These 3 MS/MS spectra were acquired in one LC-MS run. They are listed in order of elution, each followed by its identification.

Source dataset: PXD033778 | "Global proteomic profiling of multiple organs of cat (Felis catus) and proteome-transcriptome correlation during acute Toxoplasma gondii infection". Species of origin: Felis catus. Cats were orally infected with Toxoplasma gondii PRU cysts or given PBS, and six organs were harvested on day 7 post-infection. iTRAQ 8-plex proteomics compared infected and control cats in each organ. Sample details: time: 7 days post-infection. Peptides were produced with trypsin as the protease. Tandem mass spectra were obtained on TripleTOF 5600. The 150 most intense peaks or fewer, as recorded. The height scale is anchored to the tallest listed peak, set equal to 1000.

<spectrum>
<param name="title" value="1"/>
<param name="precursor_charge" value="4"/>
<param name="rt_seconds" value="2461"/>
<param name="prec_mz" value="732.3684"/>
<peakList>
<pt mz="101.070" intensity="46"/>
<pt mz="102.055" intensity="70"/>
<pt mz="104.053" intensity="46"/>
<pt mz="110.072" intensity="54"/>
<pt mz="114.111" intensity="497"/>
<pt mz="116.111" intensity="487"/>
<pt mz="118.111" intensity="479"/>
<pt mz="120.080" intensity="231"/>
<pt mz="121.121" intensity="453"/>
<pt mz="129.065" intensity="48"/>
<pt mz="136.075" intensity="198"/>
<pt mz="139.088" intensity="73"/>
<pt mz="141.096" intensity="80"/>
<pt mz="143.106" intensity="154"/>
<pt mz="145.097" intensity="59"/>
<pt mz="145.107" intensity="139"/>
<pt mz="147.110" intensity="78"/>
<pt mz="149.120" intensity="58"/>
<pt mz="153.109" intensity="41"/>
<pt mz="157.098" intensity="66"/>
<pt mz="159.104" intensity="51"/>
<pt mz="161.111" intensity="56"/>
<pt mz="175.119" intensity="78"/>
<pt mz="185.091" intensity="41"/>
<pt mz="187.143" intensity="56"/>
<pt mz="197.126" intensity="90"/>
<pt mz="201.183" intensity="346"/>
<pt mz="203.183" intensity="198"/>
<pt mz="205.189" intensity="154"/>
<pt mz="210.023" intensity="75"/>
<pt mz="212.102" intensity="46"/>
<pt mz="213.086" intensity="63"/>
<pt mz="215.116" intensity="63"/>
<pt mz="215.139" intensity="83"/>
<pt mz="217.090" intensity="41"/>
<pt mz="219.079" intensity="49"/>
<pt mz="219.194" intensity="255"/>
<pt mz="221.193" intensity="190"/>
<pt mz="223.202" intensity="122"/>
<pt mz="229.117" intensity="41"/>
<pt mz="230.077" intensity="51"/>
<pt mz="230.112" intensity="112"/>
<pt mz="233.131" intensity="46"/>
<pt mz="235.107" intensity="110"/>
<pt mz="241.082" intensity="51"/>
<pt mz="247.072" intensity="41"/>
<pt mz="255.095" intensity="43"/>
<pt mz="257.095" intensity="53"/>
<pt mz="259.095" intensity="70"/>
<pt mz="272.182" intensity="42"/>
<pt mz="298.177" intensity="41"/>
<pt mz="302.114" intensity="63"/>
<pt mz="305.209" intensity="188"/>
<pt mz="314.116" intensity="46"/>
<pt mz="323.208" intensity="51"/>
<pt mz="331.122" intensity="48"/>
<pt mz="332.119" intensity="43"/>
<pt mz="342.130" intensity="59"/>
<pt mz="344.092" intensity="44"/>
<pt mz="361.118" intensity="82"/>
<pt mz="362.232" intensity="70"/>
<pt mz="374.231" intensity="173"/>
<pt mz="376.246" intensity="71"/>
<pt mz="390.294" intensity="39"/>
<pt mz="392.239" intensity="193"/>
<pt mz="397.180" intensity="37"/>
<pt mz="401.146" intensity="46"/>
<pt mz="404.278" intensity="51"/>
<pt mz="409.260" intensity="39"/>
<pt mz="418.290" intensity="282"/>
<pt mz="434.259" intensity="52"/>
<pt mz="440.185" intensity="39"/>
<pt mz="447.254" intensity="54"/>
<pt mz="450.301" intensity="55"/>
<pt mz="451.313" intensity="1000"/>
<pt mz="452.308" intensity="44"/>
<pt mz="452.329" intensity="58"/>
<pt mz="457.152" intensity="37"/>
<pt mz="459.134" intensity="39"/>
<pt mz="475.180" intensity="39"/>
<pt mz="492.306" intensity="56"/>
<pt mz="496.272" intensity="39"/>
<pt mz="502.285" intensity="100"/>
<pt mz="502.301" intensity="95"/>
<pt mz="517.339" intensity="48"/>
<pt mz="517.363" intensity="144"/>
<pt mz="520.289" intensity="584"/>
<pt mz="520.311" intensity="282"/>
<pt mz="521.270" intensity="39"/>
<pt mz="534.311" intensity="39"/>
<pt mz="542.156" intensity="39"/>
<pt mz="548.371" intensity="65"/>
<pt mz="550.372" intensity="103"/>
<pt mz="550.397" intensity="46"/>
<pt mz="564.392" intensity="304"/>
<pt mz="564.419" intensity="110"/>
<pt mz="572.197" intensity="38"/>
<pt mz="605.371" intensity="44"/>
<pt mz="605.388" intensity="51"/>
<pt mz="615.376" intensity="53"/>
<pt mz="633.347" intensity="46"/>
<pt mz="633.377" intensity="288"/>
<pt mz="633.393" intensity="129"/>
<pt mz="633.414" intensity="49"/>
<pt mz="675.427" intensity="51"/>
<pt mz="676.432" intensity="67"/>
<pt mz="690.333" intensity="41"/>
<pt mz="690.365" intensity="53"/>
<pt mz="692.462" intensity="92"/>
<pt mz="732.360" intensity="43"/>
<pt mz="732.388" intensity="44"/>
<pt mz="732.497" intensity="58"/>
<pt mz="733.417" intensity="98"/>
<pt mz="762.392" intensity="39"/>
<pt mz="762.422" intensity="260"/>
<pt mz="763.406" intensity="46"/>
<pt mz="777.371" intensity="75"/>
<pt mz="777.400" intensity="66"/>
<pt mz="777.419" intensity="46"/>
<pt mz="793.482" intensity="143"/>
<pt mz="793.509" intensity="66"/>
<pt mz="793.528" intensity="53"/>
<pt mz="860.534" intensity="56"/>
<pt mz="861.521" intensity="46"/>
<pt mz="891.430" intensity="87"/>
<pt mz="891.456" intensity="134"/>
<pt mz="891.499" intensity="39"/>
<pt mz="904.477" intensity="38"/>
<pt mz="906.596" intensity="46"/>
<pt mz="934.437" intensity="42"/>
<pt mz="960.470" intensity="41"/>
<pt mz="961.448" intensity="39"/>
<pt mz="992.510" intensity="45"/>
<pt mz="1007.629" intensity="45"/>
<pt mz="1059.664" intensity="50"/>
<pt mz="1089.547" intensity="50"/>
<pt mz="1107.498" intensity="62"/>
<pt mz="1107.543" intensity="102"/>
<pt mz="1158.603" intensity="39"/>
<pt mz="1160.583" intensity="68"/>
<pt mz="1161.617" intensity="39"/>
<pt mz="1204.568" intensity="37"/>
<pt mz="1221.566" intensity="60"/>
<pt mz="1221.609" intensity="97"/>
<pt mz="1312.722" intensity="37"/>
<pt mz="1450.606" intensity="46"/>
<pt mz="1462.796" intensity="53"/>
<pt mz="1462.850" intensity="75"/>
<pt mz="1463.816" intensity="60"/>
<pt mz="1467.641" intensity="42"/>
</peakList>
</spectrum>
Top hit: [iTRAQ8plex]-SQIEETDNMDFSSMTLTQIK[iTRAQ8plex] [99%]
PTMs: an iTRAQ 8-plex tag on the N-terminus and an iTRAQ 8-plex tag on K20
Monoisotopic mass: 2925.4561 Da
Error: -4.0 ppm
Protein: Huntingtin interacting protein 1 (HIP1, A0ABI7WAI4)
Precursor neutral mass: 2925.444 Da
Order taken from the database: M9-D10, S12-M14
Explained peaks: 101.070 imm Q, 102.055 imm E, 104.053 imm M, 114.111 reporter, 116.111 reporter, 118.111 reporter, 121.121 reporter, 331.122 int(TDN), 361.118 int(DNM), 392.239 b1, 451.313 y1, 492.306 a2, 502.285 b2-H2O, 520.311 b2, 564.392 y2, 605.388 a3, 615.376 b3-H2O, 633.393 b3, 675.427 y3-NH3, 692.462 y3, 762.422 b4, 793.509 y4, 891.456 b5, 906.596 y5, 992.510 b6, 1007.629 y6, 1089.547 b7-H2O, 1107.543 b7, 1204.568 b8-NH3, 1221.609 b8, 1312.722 y9, 1450.606 b10-NH3, 1467.641 b10

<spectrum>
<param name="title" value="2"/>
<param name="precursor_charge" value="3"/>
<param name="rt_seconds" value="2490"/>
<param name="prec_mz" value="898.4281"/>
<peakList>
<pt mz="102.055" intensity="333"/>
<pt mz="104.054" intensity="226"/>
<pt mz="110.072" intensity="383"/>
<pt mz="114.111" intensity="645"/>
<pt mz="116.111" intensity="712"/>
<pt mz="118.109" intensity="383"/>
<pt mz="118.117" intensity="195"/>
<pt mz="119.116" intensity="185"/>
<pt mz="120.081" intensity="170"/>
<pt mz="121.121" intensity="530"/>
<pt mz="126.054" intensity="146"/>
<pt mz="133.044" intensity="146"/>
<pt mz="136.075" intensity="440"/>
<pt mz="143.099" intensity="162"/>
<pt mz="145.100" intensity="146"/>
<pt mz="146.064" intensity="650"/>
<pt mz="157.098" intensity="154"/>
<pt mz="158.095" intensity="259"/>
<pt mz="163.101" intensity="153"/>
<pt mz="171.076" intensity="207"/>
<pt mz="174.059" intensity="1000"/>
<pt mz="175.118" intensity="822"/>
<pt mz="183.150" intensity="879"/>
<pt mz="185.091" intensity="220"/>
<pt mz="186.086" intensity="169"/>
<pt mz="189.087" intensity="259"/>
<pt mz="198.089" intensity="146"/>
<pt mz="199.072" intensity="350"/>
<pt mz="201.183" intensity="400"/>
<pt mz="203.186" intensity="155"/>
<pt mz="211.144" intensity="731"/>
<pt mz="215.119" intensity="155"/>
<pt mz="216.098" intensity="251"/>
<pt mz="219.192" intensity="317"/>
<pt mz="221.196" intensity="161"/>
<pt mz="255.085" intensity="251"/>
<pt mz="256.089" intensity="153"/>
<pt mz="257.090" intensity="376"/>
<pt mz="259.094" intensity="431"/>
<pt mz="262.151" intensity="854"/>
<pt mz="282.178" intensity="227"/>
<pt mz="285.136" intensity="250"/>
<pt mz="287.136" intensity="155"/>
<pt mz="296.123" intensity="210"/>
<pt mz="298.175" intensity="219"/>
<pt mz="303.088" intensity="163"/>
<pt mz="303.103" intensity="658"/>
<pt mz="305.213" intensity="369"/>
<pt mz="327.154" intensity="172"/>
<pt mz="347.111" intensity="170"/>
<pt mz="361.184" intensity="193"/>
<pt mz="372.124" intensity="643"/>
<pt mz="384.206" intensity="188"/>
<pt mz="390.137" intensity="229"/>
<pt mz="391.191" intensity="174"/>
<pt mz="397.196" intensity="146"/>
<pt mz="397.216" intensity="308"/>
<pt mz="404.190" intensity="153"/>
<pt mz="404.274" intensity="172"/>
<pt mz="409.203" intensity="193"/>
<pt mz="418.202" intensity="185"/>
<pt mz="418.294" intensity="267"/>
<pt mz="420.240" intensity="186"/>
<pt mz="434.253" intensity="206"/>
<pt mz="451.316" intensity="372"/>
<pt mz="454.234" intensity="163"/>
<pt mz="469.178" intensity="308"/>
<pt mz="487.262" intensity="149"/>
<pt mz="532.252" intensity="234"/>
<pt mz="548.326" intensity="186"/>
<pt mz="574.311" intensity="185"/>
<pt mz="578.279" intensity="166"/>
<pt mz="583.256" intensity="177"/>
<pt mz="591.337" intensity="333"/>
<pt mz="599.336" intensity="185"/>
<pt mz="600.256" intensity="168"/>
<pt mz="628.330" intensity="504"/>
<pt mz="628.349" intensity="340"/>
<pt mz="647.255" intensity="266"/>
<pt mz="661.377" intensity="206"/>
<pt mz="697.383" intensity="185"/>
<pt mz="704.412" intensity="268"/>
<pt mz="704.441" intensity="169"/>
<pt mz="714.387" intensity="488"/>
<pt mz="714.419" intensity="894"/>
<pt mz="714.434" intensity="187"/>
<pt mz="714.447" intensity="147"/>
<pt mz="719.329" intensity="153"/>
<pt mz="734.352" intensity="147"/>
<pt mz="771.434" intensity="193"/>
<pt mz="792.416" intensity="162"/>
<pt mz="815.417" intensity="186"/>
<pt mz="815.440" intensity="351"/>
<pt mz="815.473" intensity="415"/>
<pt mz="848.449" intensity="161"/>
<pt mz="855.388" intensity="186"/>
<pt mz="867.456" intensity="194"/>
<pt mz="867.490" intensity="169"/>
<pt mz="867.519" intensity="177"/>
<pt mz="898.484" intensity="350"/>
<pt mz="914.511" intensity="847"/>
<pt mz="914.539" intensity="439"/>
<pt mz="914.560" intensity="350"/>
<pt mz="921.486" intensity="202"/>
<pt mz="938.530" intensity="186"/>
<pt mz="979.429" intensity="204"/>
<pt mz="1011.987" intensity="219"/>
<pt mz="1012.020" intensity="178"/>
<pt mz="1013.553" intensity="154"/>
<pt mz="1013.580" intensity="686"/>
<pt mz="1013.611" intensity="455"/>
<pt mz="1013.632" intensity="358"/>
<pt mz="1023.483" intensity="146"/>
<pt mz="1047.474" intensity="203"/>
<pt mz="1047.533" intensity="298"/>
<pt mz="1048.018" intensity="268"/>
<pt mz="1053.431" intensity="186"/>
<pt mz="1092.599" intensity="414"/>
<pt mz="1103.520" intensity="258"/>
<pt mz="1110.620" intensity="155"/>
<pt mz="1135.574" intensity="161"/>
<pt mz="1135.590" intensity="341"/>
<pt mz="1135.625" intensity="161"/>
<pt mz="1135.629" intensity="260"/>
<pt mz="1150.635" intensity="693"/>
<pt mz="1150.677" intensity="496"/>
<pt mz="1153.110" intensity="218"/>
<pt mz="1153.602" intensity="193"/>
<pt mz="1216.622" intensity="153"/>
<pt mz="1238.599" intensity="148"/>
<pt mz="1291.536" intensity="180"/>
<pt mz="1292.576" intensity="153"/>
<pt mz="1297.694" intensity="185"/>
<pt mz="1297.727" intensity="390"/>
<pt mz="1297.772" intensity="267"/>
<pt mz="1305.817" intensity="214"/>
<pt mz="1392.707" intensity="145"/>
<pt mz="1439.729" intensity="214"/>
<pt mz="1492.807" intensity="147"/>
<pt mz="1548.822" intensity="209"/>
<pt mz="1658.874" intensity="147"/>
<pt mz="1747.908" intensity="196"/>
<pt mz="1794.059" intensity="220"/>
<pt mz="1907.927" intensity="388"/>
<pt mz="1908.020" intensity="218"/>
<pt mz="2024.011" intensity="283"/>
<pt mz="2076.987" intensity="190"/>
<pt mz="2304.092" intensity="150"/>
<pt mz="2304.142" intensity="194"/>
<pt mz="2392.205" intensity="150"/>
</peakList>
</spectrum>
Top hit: [Acetyl]-MESPLADC[Carbamidomethyl]AQGGHFHVVTPLLESR [99%]
PTMs: acetylation on the N-terminus and carbamidomethylation on C8
Monoisotopic mass: 2692.2738 Da
Error: -4.2 ppm
Protein: L-serine deaminase (SDSL, A0ABI7XTK5)
Precursor neutral mass: 2692.262 Da
Order taken from the database: P4-L5, A9-Q10, G11-H13, P19-L21
Explained peaks: 102.055 imm E, 104.054 imm M, 110.072 imm H, 114.111 reporter, 116.111 reporter, 118.109 reporter, 118.117 reporter, 119.116 reporter, 121.121 reporter, 133.044 imm C(cam), 146.064 a1, 158.095 y1-NH3, 174.059 b1, 175.118 y1, 262.151 y2, 298.175 int(SPL), 303.103 b2, 372.124 b3-H2O, 384.206 int(FHV), 390.137 b3, 391.191 y3, 469.178 b4-H2O, 697.383 y6-NH3, 714.419 y6, 815.473 y7, 914.539 y8, 1011.987 y18++, 1013.611 y9, 1047.533 y19++, 1150.677 y10, 1297.727 y11, 1548.822 y14, 1658.874 y15-H2O, 1747.908 y16, 1907.927 y17, 2076.987 y19-NH3, 2304.142 y21

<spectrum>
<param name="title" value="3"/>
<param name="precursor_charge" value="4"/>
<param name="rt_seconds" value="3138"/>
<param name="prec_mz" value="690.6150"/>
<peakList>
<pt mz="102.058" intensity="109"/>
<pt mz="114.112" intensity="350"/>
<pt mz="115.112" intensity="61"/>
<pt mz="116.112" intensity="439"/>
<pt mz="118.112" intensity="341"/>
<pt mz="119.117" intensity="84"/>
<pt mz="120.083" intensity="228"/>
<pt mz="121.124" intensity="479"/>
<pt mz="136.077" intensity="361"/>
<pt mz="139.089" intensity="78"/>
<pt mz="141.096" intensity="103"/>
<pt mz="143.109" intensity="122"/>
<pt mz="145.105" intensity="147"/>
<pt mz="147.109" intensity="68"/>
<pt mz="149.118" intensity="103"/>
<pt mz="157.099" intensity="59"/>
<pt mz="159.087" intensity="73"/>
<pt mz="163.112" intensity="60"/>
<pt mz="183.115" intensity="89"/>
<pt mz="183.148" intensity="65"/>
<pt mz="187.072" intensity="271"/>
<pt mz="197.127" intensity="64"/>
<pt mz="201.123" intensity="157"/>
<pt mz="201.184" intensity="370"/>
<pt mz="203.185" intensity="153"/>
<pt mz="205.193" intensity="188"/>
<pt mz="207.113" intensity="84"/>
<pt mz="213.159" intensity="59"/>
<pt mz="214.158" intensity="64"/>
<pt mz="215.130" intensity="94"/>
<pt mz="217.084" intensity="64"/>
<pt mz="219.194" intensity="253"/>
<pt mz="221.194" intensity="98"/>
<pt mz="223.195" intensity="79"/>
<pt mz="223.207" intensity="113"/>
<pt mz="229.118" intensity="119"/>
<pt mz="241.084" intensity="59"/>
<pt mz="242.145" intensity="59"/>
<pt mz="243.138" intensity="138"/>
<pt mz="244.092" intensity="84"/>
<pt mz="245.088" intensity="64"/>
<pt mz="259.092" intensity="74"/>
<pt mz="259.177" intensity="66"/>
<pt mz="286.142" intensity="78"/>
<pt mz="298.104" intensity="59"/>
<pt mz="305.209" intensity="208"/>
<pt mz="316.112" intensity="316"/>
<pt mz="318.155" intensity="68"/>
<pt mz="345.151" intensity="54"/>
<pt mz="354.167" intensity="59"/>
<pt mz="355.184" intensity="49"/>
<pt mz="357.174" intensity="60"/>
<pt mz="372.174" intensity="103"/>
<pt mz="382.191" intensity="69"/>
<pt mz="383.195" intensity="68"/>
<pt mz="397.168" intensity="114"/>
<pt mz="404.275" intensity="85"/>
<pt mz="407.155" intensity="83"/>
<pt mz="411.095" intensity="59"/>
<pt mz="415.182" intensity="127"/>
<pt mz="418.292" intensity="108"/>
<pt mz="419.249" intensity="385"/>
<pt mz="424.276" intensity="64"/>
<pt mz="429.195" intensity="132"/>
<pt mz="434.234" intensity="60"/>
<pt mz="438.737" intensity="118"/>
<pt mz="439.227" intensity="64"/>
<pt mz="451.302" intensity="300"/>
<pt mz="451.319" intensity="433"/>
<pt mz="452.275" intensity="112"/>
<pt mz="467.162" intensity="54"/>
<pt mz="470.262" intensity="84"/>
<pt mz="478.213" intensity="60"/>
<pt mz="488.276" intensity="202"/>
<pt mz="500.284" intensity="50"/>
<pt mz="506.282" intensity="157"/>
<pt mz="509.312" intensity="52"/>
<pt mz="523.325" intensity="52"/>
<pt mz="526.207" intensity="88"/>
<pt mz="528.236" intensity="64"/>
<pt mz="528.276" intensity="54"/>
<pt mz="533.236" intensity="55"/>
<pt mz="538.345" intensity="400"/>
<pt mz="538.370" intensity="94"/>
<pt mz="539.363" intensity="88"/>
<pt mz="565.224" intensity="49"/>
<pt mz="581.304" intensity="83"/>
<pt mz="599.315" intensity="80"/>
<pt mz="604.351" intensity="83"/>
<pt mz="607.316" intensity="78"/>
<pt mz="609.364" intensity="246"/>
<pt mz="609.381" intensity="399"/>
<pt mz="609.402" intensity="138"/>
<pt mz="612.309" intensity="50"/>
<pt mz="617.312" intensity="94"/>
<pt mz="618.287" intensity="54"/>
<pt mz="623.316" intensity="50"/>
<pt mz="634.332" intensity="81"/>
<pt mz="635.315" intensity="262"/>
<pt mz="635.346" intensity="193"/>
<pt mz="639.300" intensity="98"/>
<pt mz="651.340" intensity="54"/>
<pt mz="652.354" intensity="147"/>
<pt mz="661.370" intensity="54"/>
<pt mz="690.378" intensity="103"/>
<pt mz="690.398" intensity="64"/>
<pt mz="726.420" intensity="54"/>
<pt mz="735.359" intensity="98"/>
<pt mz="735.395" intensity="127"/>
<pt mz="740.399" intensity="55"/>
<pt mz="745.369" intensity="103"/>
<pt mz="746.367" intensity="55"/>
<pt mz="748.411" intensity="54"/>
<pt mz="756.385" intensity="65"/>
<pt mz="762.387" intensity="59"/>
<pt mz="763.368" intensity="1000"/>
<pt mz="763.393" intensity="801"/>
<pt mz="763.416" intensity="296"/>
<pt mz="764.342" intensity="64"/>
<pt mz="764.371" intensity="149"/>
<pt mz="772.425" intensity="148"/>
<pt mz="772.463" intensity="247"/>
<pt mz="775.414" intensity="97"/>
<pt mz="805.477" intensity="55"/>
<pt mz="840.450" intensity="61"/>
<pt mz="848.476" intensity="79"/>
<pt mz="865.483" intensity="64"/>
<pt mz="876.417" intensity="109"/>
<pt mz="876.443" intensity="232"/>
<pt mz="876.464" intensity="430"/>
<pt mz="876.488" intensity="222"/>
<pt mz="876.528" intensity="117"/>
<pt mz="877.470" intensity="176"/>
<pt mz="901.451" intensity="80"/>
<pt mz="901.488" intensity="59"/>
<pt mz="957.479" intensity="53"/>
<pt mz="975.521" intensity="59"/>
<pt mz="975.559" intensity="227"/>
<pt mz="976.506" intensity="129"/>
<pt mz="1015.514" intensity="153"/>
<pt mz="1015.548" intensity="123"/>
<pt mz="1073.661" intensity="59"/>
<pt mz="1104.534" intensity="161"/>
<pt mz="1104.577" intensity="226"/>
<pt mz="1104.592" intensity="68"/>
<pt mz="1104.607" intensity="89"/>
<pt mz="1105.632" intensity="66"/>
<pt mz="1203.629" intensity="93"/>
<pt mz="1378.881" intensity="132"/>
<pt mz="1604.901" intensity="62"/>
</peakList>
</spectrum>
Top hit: [iTRAQ8plex]-NSEQIVEVGEELINEYASK[iTRAQ8plex] [99%]
PTMs: an iTRAQ 8-plex tag on the N-terminus and an iTRAQ 8-plex tag on K19
Monoisotopic mass: 2758.4486 Da
Error: -6.4 ppm
Protein: ER membrane protein complex subunit 2 (EMC2, A0ABI7WE82)
Precursor neutral mass: 2758.431 Da
Order taken from the database: G9-I13
Explained peaks: 114.112 reporter, 115.112 reporter, 116.112 reporter, 118.112 reporter, 119.117 reporter, 136.077 imm Y, 305.209 cleaved tag, 316.112 int(GEE), 357.174 int(INE), 372.174 int(EEL), 407.155 int(NEY), 415.182 int(EVGE), 419.249 b1, 429.195 int(GEEL), 451.319 y1, 488.276 b2-H2O, 506.282 b2, 538.345 y2, 609.381 y3, 617.312 b3-H2O, 618.287 b3-NH3, 635.315 b3, 745.369 b4-H2O, 746.367 b4-H2O isotope, 763.393 b4, 772.463 y4, 848.476 a5, 876.464 b5, 877.470 b5 isotope, 901.488 y5, 975.559 b6, 1015.548 y6, 1104.577 b7, 1203.629 b8